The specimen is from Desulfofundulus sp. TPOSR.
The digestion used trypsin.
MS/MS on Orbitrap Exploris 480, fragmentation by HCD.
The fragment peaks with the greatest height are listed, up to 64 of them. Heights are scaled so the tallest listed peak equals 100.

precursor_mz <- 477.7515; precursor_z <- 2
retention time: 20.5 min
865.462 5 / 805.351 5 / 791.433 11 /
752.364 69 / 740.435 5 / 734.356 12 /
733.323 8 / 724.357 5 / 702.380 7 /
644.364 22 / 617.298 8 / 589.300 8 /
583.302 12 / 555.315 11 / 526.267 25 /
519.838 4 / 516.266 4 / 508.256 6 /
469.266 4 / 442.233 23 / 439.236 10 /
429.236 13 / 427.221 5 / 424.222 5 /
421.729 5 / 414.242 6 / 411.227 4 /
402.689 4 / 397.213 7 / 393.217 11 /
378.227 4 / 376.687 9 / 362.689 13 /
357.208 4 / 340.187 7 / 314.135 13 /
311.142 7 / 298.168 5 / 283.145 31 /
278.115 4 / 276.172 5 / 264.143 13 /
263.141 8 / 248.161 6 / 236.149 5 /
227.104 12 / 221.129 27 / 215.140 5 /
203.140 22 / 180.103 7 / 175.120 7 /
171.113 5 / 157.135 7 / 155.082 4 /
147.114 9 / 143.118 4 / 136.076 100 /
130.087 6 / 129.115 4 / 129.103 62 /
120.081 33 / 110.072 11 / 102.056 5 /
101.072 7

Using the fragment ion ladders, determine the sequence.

Precursor neutral mass is 953.488 Da (m/z 477.7515, charge state 2+).

y series, reading in from the C-terminus, initial value water plus a proton (19.018):
y2 203.140: +184.122 = a gap, perhaps A + L/I
y4 429.236: +226.096 = a gap, perhaps E + P
y5 516.266: +87.030 = S
y6 644.364: +128.098 = K
y7 791.433: +147.069 = F
Step from the last y ion to MH+: 163.06 = Y

b series, N-terminal residue first, counted from a proton (1.007):
b2 311.142: +310.135 = a gap, perhaps F + Y
b3 439.236: +128.094 = K
b4 526.267: +87.031 = S
b6 752.364: +226.097 = a gap, perhaps E + P
b7 865.462: +113.098 = L/I
Last b -> MH+ - H2O (whole peptide): 71.02 = A

Result: YFKS{226.097}LA, incomplete where a mass is shown. Read L as L or I.

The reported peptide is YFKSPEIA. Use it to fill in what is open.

226.097 = PE (calculated 226.095)
Peptide mass: 953.486 Da (calculated).

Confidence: very high
Peaks accounted for:
- imm. E, 102.06
- imm. F, 120.08
- imm. Y, 136.08
- y2+, 203.14
- PE internal, 227.10
- FK internal, 276.17
- a2+, 283.15
- b2+, 311.14
- SPE internal, 314.14
- PEI internal, 340.19
- b6++, 376.69
- y4-H2O+, 411.23
- b7-H2O++, 424.22
- SPEI internal, 427.22
- y4+, 429.24
- b3+, 439.24
- KSPE internal, 442.23
- b4-H2O+, 508.26
- y5+, 516.27
- b4+, 526.27
- y6+, 644.36
- b6-H2O+, 734.36
- b6+, 752.36
- y7+, 791.43
- b7+, 865.46